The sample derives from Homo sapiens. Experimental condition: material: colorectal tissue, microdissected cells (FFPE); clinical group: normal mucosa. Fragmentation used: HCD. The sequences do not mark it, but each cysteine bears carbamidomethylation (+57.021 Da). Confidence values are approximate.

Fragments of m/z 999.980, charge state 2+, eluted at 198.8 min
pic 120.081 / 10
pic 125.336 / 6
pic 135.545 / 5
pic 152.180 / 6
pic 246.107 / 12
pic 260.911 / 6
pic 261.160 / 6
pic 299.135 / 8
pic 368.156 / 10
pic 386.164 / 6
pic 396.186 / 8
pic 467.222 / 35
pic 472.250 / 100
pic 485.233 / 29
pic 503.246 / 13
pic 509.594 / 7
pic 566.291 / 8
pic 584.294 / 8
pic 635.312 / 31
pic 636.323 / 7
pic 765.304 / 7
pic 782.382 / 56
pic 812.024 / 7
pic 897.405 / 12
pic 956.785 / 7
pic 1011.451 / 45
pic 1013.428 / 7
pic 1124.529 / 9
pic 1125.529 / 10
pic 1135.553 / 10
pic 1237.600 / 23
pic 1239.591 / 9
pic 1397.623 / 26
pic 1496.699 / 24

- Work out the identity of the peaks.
  120.08 [immonium F] | 246.11 [b3] | 299.14 [b4-H2O] | 386.16 [b5-H2O] | 472.25 [y4] | 485.23 [b6-H2O] | 503.25 [b6] | 584.29 [b7-H2O] | 635.31 [y5] | 782.38 [y6] | 897.41 [y7] | 1011.45 [y8] | 1124.53 [y9] | 1125.53 [y9 13C] | 1237.60 [y10] | 1397.62 [y11] | 1496.70 [y12]

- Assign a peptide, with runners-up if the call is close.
  SGTASVVCLLNN(deam)FYPREA (very strong, 99%)

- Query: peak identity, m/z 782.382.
  The ion y6 gives the peak at m/z 782.382; it corresponds to the last 6 residues (FYPREA), charge 1+.

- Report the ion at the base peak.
  m/z 472.250 corresponds to y4, i.e. the last 4 residues (PREA), charge 1+.